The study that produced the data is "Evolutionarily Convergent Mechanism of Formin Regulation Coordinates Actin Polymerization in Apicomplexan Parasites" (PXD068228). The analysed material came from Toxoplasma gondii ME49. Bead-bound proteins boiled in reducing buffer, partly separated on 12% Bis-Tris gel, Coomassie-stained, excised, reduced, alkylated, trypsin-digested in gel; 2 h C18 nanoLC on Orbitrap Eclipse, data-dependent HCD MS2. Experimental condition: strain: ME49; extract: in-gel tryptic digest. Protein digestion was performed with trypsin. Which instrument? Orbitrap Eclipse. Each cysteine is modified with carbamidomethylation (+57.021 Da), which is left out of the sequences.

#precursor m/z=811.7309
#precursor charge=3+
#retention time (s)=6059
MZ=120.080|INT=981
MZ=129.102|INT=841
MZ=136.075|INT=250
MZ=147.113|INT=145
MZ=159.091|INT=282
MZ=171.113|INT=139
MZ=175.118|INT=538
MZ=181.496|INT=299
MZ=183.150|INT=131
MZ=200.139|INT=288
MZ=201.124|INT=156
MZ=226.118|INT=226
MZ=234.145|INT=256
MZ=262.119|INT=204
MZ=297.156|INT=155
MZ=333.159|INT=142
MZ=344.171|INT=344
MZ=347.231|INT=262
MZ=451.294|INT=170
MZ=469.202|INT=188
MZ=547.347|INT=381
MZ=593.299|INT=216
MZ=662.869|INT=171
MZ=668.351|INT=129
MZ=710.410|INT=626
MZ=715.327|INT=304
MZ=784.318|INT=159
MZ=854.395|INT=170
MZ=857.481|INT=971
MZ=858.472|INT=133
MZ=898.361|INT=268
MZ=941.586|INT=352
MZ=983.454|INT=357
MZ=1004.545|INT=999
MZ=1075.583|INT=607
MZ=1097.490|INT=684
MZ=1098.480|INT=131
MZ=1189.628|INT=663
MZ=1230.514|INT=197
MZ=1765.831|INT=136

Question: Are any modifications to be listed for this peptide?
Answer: Negative.

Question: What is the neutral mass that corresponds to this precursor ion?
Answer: 2432.171 Da, where the mass equals 3 times (m/z − 1.00728).

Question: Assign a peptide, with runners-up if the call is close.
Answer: AKPQAGDEGENFNAFFYSLISK
Confidence in the match: very strong

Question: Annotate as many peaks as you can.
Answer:
m/z 147.113: y1
m/z 234.145: y2
m/z 347.231: y3
m/z 547.347: y5
m/z 710.410: y6
m/z 857.481: y7
m/z 1004.545: y8
m/z 1075.583: y9
m/z 1189.628: y10
m/z 1765.831: y15
m/z 200.139: b2
m/z 854.395: b9
m/z 983.454: b10
m/z 1097.490: b11
m/z 715.327: b14²⁺
m/z 129.102: y1-H2O
m/z 201.124: int SL
m/z 226.118: int PQ
m/z 262.119: int NF
m/z 297.156: int PQA
m/z 333.159: int FNA
m/z 469.202: int PQAGD
m/z 120.080: Imm-F
m/z 136.075: Imm-Y

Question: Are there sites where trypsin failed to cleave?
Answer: No.